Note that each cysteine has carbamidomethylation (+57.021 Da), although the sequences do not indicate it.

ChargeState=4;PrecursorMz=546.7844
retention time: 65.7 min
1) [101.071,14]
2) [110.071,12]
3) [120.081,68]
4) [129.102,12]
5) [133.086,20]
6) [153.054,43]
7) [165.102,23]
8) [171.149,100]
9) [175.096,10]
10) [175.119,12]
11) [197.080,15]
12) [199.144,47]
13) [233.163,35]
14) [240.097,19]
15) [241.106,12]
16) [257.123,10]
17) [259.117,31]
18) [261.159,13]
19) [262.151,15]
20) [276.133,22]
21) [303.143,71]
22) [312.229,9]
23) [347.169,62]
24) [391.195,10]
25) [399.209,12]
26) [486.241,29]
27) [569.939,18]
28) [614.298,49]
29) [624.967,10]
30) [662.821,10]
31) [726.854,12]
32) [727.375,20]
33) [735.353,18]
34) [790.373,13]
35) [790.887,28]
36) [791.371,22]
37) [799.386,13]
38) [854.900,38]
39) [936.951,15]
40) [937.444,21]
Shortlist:
1. VVIFQQEQENK[+114.0429]IQSHSR (99%)
PTMs: a diglycine remnant of ubiquitin on K11 | Elemental formula: C93H150N30O31 | Monoisotopic mass: 2183.1083 Da | Mass error: +0.1 ppm | Matched intensity: 60% | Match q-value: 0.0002 | Protein: Serine/threonine-protein phosphatase 2A 55 kDa regulatory subunit B alpha isoform (PPP2R2A, P63151) | Residues: 52-68 | Species: Homo sapiens
Peak annotations: immonium Q 101.071; immonium H 110.071; immonium F 120.081; a2 171.149; y1 175.119; b2 199.144; int. IF-CO 233.163; int. QQ 257.123; int. IF 261.159; y2 262.151; int. FQ 276.133; b3 312.229; y3 399.209; y4 486.241; y5 614.298; y14^3 624.967; y11-NH3^2 726.854; y6 727.375; y11^2 735.353; y12-H2O^2 790.373; y12^2 799.386; y13-NH3^2 854.900; y14^2 936.951; y14^2 13C 937.444

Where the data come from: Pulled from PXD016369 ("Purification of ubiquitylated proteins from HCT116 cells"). Sample organism: Homo sapiens. Sample details: strain: HCT116; material: cells; health: colon carcinoma; treatment: untreated; dose: 0 M; time: 0 min; extract: di-Gly peptide enrichment of TUBE-captured ubiquitylated proteins. The peptides result from digestion with trypsin. The experiment used Q Exactive as its mass spectrometer.